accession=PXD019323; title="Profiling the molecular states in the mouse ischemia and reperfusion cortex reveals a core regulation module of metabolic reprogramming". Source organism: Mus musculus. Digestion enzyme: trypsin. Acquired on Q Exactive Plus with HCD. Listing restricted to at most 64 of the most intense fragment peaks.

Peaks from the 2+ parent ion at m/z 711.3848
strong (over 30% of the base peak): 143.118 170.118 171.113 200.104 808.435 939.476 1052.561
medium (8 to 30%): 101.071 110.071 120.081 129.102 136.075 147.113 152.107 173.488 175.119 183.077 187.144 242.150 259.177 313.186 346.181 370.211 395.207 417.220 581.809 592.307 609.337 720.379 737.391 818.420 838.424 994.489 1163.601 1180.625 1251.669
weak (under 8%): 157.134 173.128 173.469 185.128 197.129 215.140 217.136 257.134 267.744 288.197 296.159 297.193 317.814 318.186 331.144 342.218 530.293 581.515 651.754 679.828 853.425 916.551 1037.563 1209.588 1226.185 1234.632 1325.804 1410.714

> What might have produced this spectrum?
AVAQLMAQK(hib)GYR
Match probability: 0.90
Other contenders: n/a

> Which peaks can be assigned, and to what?
101.071 is Q immonium | 136.075 is Y immonium | 143.118 is a2 | 171.113 is b2 | 175.119 is y1 | 200.104 is internal-AQ | 242.150 is b3 | 313.186 is internal-AQL | 331.144 is internal-MAQ | 370.211 is b4 | 395.207 is y3 | 592.307 is y4-NH3 | 609.337 is y4 | 720.379 is y5-NH3 | 737.391 is y5 | 808.435 is y6 | 939.476 is y7 | 1052.561 is y8 | 1163.601 is y9-NH3 | 1180.625 is y9 | 1234.632 is y10-NH3 | 1251.669 is y10

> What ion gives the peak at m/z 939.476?
For m/z 939.476, the assignment is y7: the last 7 residues (MAQKGYR), charge 1+.